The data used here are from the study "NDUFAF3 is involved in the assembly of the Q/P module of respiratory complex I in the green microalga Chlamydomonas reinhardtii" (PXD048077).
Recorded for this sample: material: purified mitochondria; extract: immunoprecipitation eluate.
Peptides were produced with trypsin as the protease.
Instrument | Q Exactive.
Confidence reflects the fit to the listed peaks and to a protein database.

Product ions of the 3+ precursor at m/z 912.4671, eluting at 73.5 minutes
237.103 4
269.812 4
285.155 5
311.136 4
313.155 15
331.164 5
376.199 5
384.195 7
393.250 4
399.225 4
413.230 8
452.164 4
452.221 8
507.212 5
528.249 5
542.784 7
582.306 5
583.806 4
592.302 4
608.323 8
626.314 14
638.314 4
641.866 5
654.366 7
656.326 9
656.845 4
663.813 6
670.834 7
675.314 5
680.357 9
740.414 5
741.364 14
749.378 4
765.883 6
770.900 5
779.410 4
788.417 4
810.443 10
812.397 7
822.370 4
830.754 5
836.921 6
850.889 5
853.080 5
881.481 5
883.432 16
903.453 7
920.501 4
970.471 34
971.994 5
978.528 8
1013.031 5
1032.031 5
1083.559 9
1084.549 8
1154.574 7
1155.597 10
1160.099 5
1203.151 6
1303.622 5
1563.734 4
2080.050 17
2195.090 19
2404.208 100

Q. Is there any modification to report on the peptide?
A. Modifications to report: none.

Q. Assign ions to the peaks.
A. 285.155 [int. ANV] | 313.155 [b4-H2O+] | 331.164 [b4+] | 399.225 [int. STPL] | 413.230 [y3+] | 528.249 [y4+] | 638.314 [b7-H2O+] | 656.326 [b7+] | 670.834 [y12++] | 741.364 [y6+] | 770.900 [y14++] | 812.397 [y7+] | 883.432 [y8+] | 970.471 [y9+] | 1032.031 [y20-NH3++] | 1083.559 [y10+] | 1154.574 [y11+] | 2080.050 [y20+] | 2195.090 [y21+]

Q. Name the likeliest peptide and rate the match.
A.
- AASTPLDGPSLANLSWALSAANVDHTR [almost certain, 99%]

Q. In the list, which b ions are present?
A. b4 and b7.

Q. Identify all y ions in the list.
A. y3, y4, y6, y7, y8, y9, y10, y11, y12, y14, y20 and y21.

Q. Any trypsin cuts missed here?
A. No site was missed.